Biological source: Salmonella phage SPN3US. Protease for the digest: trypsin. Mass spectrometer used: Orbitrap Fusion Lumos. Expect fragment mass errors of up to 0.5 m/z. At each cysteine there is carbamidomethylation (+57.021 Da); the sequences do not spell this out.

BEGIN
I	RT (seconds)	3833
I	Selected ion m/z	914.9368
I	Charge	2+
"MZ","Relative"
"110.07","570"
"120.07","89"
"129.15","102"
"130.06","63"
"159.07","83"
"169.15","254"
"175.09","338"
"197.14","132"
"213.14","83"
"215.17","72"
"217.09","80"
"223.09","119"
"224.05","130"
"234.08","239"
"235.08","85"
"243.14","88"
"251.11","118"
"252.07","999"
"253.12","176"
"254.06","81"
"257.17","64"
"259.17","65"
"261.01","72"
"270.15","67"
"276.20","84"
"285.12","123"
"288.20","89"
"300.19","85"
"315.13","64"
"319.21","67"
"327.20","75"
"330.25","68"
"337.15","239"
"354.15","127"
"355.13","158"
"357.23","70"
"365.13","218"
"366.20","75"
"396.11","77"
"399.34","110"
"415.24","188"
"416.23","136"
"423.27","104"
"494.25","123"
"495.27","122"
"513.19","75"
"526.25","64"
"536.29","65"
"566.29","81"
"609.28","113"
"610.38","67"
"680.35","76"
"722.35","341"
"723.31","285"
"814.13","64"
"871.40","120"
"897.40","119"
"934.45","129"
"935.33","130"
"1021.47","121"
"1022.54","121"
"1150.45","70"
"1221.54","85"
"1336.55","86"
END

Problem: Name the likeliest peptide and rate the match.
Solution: GGHLEDAQSPDWLFTR - 0.99

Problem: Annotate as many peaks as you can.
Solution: 175.09 -> y1, 276.20 -> y2, 423.27 -> y3, 536.29 -> y4, 722.35 -> y5, 934.45 -> y7, 1021.47 -> y8, 252.07 -> b3, 365.13 -> b4, 494.25 -> b5, 609.28 -> b6, 680.35 -> b7, 259.17 -> y2-17, 566.29 -> y9-18^2+, 234.08 -> b3-18, 224.05 -> a3, 337.15 -> a4, 110.07 -> immonium H, 120.07 -> immonium F, 159.07 -> immonium W, 366.20 -> b4 M+1

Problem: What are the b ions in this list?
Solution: b3, b4, b5, b6 and b7.